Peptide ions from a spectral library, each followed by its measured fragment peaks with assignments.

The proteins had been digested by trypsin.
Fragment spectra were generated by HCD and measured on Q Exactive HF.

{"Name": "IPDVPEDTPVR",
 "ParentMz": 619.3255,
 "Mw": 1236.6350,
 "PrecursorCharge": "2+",
 "masses": [104.053,110.071,115.086,120.080,129.102,130.086,136.075,141.102,147.113,157.097,157.132,162.075,175.119,182.081,183.149,185.093,185.164,187.107,199.108,201.123,211.144,213.087,218.149,229.117,244.129,257.161,284.160,285.157,303.177,312.155,326.171,339.199,371.238,397.244,407.206,425.236,430.228,456.739,472.288,491.223,562.784,587.312,628.291,629.301,716.343,717.357,744.385,813.408,857.466,912.476,1027.502,1124.551,1141.617],
 "heights": [11,18,13,81,77,15,64,14,18,19,41,12,99,13,73,72,22,16,13,45,39,560,14,15,13,12,65,21,60,376,214,13,25,139,100,64,46,45,160,14,148,44,17,18,49,20,51,1000,52,117,181,91,16],
 "ann": ["","","","","","","","","","","","","y1","","a2","PD-CO internal","","","TP internal","","b2","PD internal","","","","y2-NH3","","y5-H2O 2+","","PDV internal","b3","","y3","a4","y7 2+","b4","","y8 2+","y4","","y10 2+","y5","","","","","","y7","","y8","y9","y10",""]}
How sure: firm, 99%

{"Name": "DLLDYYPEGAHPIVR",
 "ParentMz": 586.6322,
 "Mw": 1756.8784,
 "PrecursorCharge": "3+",
 "masses": [102.055,110.072,115.087,120.081,129.102,130.086,133.086,136.076,143.118,147.113,175.119,183.113,187.108,199.108,200.139,201.124,218.150,227.104,228.135,229.118,233.129,243.133,251.104,279.098,289.187,299.139,342.129,342.201,343.162,343.677,392.182,403.231,436.231,484.324,488.272,492.220,516.318,569.805,570.312,588.279,621.378,661.339,663.381,686.346,749.442,758.418,790.381,871.507,878.474,975.538],
 "heights": [48,127,34,178,50,35,29,500,36,93,156,98,86,49,154,1000,41,91,53,388,32,29,165,143,45,56,32,32,38,117,48,43,150,189,739,45,37,52,128,105,97,43,34,122,134,103,102,78,118,434],
 "ann": ["immonium E","immonium H","","","","","","immonium Y","","","y1","","","PE-CO internal","","a2","","PE internal","","b2","","","DY-CO internal","DY internal","","","","b3","","","LDY internal","","","y4","y9 2+","PEGAH internal","","y10 2+","","","y5","","","","y7","","","","","y9"]}
How sure: firm, 99%

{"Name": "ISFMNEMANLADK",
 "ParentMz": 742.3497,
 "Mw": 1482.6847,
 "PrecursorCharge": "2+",
 "masses": [120.081,120.089,127.087,129.102,130.086,136.076,141.102,147.112,149.045,155.083,159.114,167.055,173.128,183.113,183.149,187.107,201.123,203.118,207.113,210.026,213.089,225.043,229.155,235.107,239.095,244.093,251.121,262.139,268.166,281.051,299.062,300.062,301.060,330.181,333.178,341.019,344.974,348.189,359.028,415.036,446.263,464.738,560.302,631.340,762.380,798.423,803.421,891.417,1005.469,1008.571,1014.348,1136.498,1283.562,1370.599],
 "heights": [1000,52,37,142,37,125,37,63,41,36,34,40,147,42,139,40,199,71,107,51,40,43,232,57,51,41,162,113,62,58,347,146,34,326,135,46,51,52,249,63,127,36,122,186,292,219,71,188,409,110,42,167,63,140],
 "ann": ["immonium F","","","y1-H2O","y1-NH3","","","y1","","","","","a2","b2-H2O","","","b2","","SF-CO internal","","","","","SF internal","","NE internal","","y2","","","","","","b3-H2O","y3","","","b3","","","y4","","y5","y6","y7","","","y8","y9","","","y10","y11","y12"]}
How sure: firm, 99%

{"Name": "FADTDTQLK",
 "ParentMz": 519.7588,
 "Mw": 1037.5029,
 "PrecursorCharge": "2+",
 "masses": [104.053,110.072,120.081,129.102,130.086,136.076,143.118,147.112,149.045,167.055,171.112,175.119,187.144,191.118,201.123,215.138,219.113,219.149,221.084,223.063,225.042,229.118,239.094,247.144,251.102,281.051,299.062,301.060,303.178,333.187,344.976,359.028,404.719,414.230,415.035,417.034,448.216,459.303,489.302,491.248,526.264,530.344,561.299,579.262,590.314,604.328,645.366,655.307,675.338,680.299,691.358,705.380,708.307,792.409,802.389,808.431,809.445,820.402,821.395,891.442,923.380,932.411,939.475,940.439],
 "heights": [30,26,1000,84,26,165,27,49,286,211,32,91,121,276,206,49,107,166,60,58,32,49,71,68,32,330,895,90,55,39,204,119,41,29,183,38,52,38,40,71,27,77,32,33,42,31,83,38,43,29,54,49,26,149,35,86,38,176,124,92,61,27,28,63],
 "ann": ["","","immonium F","y1-H2O","y1-NH3","","","y1","","","","","","a2","","","b2","","","","","","","","","","","","","","","","","","","","","","y4","","","","","","","y5","","","","","","y6","","","y7-H2O","","","y7","","y8","","","",""]}
How sure: firm, 99%